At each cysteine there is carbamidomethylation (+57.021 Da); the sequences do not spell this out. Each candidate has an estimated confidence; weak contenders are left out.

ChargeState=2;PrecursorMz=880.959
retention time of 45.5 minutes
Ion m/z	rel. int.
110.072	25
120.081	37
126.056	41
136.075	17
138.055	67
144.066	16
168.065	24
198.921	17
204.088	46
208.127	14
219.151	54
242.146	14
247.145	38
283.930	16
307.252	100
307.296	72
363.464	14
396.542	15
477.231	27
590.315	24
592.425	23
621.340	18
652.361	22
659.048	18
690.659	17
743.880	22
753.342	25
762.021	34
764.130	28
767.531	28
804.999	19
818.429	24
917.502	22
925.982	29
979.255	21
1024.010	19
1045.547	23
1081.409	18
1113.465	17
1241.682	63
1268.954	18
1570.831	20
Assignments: y11 at 1241.682 | a2 at 219.151 | b2 at 247.145 | imm(F) at 120.081 | y4 at 477.231 | y5 at 590.315 | y7 at 818.429 | y9 at 1045.547 | y8 at 917.502 | y11 2+ at 621.340
Putative peptide: VFEGSPVQVEVISNEK
Probability correct: 90%
Formula: C78H125N19O27 | Intensity explained: 27% | Backbone bonds with an ion: 7 of 15 | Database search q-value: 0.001 | Precursor neutral mass: 1759.903 Da

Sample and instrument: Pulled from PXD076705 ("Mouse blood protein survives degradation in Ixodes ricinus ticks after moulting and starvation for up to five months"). Organism: Ixodes ricinus. The sample: material: whole tick protein extract (pooled ticks). Enzymatic digestion was performed using trypsin. For these measurements the instrument was Q Exactive HF and fragmentation was done by HCD.